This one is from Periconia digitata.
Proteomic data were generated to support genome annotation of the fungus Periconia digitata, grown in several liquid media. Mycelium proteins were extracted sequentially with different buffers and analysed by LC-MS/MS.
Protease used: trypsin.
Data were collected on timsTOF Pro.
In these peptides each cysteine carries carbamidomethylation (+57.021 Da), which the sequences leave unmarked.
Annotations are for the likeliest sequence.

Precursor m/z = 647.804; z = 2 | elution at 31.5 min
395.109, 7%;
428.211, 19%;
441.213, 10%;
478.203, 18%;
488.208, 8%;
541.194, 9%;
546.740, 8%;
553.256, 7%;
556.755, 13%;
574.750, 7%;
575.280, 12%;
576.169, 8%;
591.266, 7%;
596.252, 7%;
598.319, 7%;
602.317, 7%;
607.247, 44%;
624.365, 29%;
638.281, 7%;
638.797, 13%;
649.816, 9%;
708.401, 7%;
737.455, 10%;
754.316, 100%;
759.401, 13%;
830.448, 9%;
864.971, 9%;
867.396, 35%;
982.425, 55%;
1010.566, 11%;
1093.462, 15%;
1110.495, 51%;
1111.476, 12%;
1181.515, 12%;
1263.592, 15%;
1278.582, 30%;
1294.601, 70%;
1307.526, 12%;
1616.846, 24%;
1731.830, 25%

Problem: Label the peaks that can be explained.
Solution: y6 = 754.316 | p = 1294.601 | y8 = 982.425 | y9 = 1110.495 | y5 = 607.247 | y7 = 867.396 | b4 = 428.211 | y4 = 478.203 | y9-NH3 = 1093.462 | p-H2O^2+ = 638.797 | y10 = 1181.515 | y9-H2O^2+ = 546.740 | y10^2+ = 591.266

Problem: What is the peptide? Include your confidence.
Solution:
1. LAQDLFEDMGR (confidence 99%)

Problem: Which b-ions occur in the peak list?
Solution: b4.

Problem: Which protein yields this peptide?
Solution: Zinc finger ZPR1-type domain-containing protein (PDIGIT_LOCUS540, A0A9W4U1Z1), residues 6 to 16.

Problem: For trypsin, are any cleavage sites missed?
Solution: No site was missed.